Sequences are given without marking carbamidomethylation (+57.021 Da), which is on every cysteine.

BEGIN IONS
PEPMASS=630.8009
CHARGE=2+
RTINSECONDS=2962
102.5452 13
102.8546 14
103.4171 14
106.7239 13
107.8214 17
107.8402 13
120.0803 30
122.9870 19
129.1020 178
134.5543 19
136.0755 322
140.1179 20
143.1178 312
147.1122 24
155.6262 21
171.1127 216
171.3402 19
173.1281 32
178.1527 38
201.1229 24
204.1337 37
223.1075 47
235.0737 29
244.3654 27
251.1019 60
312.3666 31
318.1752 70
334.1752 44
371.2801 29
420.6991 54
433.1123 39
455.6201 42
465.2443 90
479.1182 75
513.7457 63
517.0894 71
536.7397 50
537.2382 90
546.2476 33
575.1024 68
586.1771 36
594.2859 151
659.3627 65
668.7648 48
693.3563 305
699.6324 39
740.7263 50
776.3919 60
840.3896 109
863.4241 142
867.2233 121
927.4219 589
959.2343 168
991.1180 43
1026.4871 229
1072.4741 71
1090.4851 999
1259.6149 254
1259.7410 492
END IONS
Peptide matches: {"AVYSM(ox)VEFNGK": "99%"}
Modifications: oxidation on M5 | Elemental formula: C56H85N13O18S | Calculated mass: 1259.5856 Da | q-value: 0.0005 | Protein: DNA damage-binding protein 1 (DDB1, Q16531) | Organism: Homo sapiens | Stretches of unproven order: A1-V2
Peak labels:
immonium F	120.0803
y1-H2O	129.1020
immonium Y	136.0755
a2	143.1178
y1	147.1122
b2	171.1127
y2	204.1337
internal YS-CO	223.1075
internal SM(ox)	235.0737
internal YS	251.1019
y3	318.1752
b3	334.1752
y7++	420.6991
y4	465.2443
y9-H2O++	536.7397
y9-NH3++	537.2382
y5	594.2859
y6	693.3563
y7-CH4SO	776.3919
y7	840.3896
y8-CH4SO	863.4241
y8	927.4219
y9-CH4SO	1026.4871
y9-H2O	1072.4741
y9	1090.4851

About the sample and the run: Derived from Homo sapiens. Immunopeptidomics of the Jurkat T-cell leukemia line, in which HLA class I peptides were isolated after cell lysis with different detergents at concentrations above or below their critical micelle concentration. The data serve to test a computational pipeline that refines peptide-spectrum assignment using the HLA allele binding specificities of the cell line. Experimental condition: strain: Jurkat; material: cells; health: T-cell acute lymphoblastic leukemia; treatment: lysis with Triton X-100; dose: 0.113% (w/v); detergent concentration: high relative to critical micelle concentration; extract: HLA class I immunoprecipitation (W6/32); fraction: pooled odd fractions. No protease step here; the peptides were measured undigested. Spectrometer: Orbitrap Fusion Lumos.